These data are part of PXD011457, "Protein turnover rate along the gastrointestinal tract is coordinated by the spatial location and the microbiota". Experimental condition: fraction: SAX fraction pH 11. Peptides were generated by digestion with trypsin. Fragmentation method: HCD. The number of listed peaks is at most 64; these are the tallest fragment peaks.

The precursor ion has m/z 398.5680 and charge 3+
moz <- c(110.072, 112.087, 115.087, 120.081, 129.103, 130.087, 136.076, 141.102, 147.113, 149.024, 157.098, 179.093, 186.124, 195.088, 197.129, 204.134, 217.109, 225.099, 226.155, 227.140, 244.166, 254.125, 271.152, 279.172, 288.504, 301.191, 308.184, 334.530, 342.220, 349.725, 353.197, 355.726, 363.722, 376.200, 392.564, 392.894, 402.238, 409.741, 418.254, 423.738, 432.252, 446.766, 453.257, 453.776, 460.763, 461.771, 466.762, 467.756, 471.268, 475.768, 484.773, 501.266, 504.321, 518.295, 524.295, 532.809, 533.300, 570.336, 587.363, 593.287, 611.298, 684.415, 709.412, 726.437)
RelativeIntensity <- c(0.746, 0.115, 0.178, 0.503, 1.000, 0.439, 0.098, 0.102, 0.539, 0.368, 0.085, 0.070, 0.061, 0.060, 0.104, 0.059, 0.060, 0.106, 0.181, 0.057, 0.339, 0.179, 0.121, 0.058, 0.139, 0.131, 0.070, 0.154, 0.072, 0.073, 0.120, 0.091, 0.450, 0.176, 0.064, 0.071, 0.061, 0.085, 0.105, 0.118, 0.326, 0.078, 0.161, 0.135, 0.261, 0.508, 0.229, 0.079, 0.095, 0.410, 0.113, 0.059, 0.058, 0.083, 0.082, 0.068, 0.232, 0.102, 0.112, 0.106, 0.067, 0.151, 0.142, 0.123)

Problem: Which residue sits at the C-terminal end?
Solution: Lysine (K).

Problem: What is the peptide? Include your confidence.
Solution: NRLSVRHSPK (99%)

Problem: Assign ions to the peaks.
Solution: imm. H at 110.072, imm. R-17 at 112.087, y1-18 at 129.103, y1-17 at 130.087, y1 at 147.113, y3-18^2 at 157.098, int(HS) at 225.099, y2-18 at 226.155, y2-17 at 227.140, y2 at 244.166, b2-17 at 254.125, b2 at 271.152, b6^2 at 363.722, precursor-18^3 at 392.564, precursor-17^3 at 392.894, b7-17^2 at 423.738, b7^2 at 432.252, b4-18 at 453.257, b8-18^2 at 466.762, b4 at 471.268, b8^2 at 475.768, b9^2 at 524.295, b5 at 570.336, b6-17 at 709.412, b6 at 726.437

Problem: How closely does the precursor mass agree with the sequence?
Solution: A theoretical m/z of 398.5669 puts the error at +2.7 ppm.